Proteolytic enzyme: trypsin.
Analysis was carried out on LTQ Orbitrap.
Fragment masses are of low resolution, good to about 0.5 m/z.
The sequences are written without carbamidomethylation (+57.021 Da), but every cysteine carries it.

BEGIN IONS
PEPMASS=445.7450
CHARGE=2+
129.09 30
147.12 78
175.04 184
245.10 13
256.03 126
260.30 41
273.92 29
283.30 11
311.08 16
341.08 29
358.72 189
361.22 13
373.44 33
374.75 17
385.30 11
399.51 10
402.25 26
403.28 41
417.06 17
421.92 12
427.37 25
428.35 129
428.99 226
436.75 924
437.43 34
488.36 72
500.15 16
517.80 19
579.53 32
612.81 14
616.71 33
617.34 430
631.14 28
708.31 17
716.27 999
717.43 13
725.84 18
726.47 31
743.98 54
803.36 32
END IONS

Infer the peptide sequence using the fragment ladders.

The precursor's neutral mass is 889.475 Da, given m/z 445.7450 and charge 2+.

With water plus a proton (19.018) as the starting point, the y ladder from the C-terminus reads:
y2 260.30: +241.28 = a gap (could be K/Q + L/I, in either order)
y3 373.44: +113.14 = L/I
y4 488.36: +114.92 = D
y5 617.34: +128.98 = E
y6 716.27: +98.93 = V
y7 803.36: +87.09 = S
The gap from the last y ion to the whole peptide (MH+) is 87.12, which corresponds to S

The b series is read from the N-terminus and starts from a proton (1.007):
b2 175.04: +174.03 = possibly S + S
b3 273.92: +98.88 = V
b4 403.28: +129.36 = E
b6 631.14: +227.86 = a gap (could be D + L/I, or E + V, or M + P, or N + N, in either order)
Interval from the last b ion to the full peptide (MH+ less H2O): 241.33 = a gap (could be K/Q + L/I, in either order)

These singly charged ions give only part of the sequence: SSVEDL<241.28>. L = Leu or Ile.

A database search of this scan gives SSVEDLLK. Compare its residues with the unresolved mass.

241.28 = LK (calculated 241.179)
Total: 889.476 Da calculated, 889.475 Da from the precursor.

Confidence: almost certain
Peak identities:
129.09,y1-H2O
175.04,b2
256.03,b3-H2O
260.30,y2
273.92,b3
358.72,y6++
373.44,y3
402.25,y7++
403.28,b4
436.75,precursor-H2O++
488.36,y4
617.34,y5
631.14,b6
716.27,y6
717.43,y6 isotope
726.47,b7-H2O
803.36,y7